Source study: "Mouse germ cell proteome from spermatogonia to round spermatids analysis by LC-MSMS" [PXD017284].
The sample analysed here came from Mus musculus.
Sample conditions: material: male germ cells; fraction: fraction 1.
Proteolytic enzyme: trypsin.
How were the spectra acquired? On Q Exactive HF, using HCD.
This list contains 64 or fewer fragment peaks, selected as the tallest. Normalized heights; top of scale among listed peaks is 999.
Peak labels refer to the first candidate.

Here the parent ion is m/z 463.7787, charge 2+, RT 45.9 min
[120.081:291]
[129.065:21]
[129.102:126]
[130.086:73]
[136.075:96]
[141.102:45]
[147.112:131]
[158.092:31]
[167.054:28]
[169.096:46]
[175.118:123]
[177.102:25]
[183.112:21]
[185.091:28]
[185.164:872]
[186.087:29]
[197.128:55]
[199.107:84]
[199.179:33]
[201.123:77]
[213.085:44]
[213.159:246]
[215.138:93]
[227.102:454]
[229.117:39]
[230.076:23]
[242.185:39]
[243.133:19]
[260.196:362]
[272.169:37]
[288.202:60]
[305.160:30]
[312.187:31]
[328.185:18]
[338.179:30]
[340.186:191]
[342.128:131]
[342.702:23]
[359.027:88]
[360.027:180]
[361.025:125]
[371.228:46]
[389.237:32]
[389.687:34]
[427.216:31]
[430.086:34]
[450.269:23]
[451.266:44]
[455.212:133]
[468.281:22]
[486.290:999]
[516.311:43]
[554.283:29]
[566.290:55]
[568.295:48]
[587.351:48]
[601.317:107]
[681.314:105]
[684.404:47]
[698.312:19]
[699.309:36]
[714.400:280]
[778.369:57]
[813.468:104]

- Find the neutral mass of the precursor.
  The calculation (m/z − 1.00728) × 2 returns 925.543 Da.

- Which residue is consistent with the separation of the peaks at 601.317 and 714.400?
  That is a gap of 113.083, so it matches leucine or isoleucine (L/I) (residue mass 113.084).

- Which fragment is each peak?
  147.112 = y1+; 260.196 = y2+; 389.237 = y3+; 486.290 = y4+; 601.317 = y5+; 714.400 = y6+; 813.468 = y7+; 213.159 = b2+; 129.102 = y1-H2O+; 130.086 = y1-NH3+; 242.185 = y2-H2O+; 371.228 = y3-H2O+; 468.281 = y4-H2O+; 185.164 = a2+; 185.091 = int. DP-CO; 199.107 = int. PE-CO; 201.123 = int. ID-CO; 213.085 = int. DP; 215.138 = int. EI-CO; 227.102 = int. PE; 229.117 = int. ID; 243.133 = int. EI; 328.185 = int. VID; 340.186 = int. PEI; 342.128 = int. DPE; 455.212 = int. IDPE

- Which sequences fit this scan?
  IVIDPEIK
Certainty: 99%
Other contenders: nothing close

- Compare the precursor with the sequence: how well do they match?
  The theoretical m/z is 463.7815, which gives an error of -6.0 ppm.